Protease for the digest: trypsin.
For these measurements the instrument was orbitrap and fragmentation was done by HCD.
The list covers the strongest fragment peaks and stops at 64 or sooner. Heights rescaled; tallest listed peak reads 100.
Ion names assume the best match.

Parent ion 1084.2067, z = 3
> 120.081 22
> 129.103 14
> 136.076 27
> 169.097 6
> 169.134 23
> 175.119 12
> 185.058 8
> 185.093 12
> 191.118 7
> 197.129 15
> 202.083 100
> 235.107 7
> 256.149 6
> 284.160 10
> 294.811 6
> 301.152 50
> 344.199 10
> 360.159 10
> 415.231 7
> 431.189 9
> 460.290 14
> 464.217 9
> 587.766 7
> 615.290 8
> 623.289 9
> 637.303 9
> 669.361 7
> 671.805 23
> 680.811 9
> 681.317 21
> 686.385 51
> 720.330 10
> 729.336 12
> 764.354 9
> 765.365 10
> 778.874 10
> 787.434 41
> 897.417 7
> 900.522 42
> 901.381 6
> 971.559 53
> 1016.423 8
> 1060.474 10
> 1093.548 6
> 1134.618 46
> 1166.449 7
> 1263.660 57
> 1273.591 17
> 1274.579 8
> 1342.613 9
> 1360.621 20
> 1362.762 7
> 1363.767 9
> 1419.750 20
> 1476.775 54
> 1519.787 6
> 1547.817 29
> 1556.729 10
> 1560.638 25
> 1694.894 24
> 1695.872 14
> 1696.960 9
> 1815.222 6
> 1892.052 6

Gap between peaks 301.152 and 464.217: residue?
With a residue mass of 163.063, tyrosine (Y) matches the gap of 163.065.

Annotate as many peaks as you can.
175.119 [y1 +R]; 460.290 [y4 +IAT]; 686.385 [y6 +PE]; 787.434 [y7 +T]; 900.522 [y8 +I]; 971.559 [y9 +A]; 1134.618 [y10 +Y]; 1263.660 [y11 +E]; 1419.750 [y13 +GV]; 1476.775 [y14 +G]; 1547.817 [y15 +A]; 1694.894 [y16 +F]; 202.083 [b2 +SN]; 301.152 [b3 +V]; 464.217 [b4 +Y]; 764.354 [b7 +GKN[+0.9840]]; 587.766 [b11++]; 1273.591 [b12 +V]; 637.303 [b12++]; 1360.621 [b13 +S]; 680.811 [b13++]; 729.336 [b14++ +P]; 1556.729 [b15 +V]; 778.874 [b15++]; 669.361 [y6-NH3]; 185.058 [b2-NH3]; 1342.613 [b13-H2O]; 671.805 [b13-H2O++]; 720.330 [b14-H2O++]; 169.134 [internal-PV-CO]; 185.093 [internal-SP]; 197.129 [internal-PV]; 235.107 [internal-YA]; 284.160 [internal-VSP]; 344.199 [internal-PVF]; 120.081 [immonium F]; 136.076 [immonium Y]

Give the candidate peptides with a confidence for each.
SNVYGKN[+0.9840]HDTGVSPVFAGGVEYAITPEIATR
Posterior probability: 90%

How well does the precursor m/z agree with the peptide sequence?
Taking 1084.2054 as the calculated m/z, the error equals +1.2 ppm.

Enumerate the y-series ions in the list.
y1, y4, y6, y7, y8, y9, y10, y11, y13, y14, y15 and y16.

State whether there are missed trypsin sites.
It contains 1, located after K6.

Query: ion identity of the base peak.
m/z 202.083, ion b2, the first 2 residues (SN), charge 1+.